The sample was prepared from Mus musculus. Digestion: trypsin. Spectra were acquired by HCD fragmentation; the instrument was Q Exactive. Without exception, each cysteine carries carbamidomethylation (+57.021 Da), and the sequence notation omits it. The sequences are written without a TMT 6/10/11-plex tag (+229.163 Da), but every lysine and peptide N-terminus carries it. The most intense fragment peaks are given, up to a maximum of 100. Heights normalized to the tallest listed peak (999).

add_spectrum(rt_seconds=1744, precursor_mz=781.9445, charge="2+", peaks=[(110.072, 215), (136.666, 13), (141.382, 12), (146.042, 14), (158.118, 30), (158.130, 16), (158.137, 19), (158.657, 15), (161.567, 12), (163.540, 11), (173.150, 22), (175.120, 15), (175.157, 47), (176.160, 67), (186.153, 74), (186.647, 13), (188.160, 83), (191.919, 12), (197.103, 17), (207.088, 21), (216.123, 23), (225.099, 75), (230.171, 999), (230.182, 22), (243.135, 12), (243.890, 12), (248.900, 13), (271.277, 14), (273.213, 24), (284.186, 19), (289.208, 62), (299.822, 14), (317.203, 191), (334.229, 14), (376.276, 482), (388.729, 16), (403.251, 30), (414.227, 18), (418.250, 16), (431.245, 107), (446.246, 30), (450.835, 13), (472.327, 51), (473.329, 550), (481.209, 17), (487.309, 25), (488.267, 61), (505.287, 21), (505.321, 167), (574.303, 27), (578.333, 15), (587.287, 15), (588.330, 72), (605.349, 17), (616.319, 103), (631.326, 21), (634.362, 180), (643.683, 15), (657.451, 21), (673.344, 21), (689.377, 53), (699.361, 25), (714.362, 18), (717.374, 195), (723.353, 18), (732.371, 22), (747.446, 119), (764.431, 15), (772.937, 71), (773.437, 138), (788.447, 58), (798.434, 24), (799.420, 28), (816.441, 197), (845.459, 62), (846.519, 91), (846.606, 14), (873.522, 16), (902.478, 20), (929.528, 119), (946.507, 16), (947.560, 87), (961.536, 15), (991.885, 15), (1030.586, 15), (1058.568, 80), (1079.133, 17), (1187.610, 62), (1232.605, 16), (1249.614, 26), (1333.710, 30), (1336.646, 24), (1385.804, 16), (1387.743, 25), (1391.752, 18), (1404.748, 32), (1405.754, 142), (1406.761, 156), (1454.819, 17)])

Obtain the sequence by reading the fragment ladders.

Taking the precursor at m/z 781.9445 with its charge of 2+, we get a neutral mass of 1561.874 Da.

y series (read from the C-terminus; start 19.018, water plus a proton):
y1 376.276: +357.258 = K(+229.16)
y2 505.321: +129.045 = E
y3 634.362: +129.041 = E
y4 747.446: +113.084 = L/I
y5 846.519: +99.073 = V
y6 947.560: +101.041 = T
Delta mass, final y ion to intact peptide (MH+): 615.32 = a gap, not read here

b ions read from the N-terminal end; the starting point is a proton (1.007):
b1 317.203: +316.196 = S with the terminal +229.16
b2 431.245: +114.042 = N
b3 488.267: +57.022 = G
b5 717.374: +229.107 = a mass that would fit Q + T
b6 816.441: +99.067 = V
b7 929.528: +113.087 = L/I
b8 1058.568: +129.040 = E
b9 1187.610: +129.042 = E
The gap from the last b ion to the whole peptide (MH+, less water) is 357.26, which corresponds to K(+229.16)

The complement of y 947.560 lies 128.06 from b 488.267: Q

Peptide match SNGQTVIEEK; calc. mass 1561.872 Da. Caveat: nothing in these steps tells L from I.

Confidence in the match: 0.99
Fragment assignments: 230.171 -> tag ion | 243.135 -> int IE | 289.208 -> a1 | 317.203 -> b1 | 376.276 -> y1 | 403.251 -> a2 | 431.245 -> b2 | 487.309 -> y2-H2O | 488.267 -> b3 | 505.321 -> y2 | 634.362 -> y3 | 689.377 -> a5 | 699.361 -> b5-H2O | 717.374 -> b5 | 747.446 -> y4 | 772.937 -> parent-H2O^2 | 773.437 -> parent-NH3^2 | 788.447 -> a6 | 798.434 -> b6-H2O | 799.420 -> b6-NH3 | 816.441 -> b6 | 846.519 -> y5 | 929.528 -> b7 | 947.560 -> y6 | 1058.568 -> b8 | 1187.610 -> b9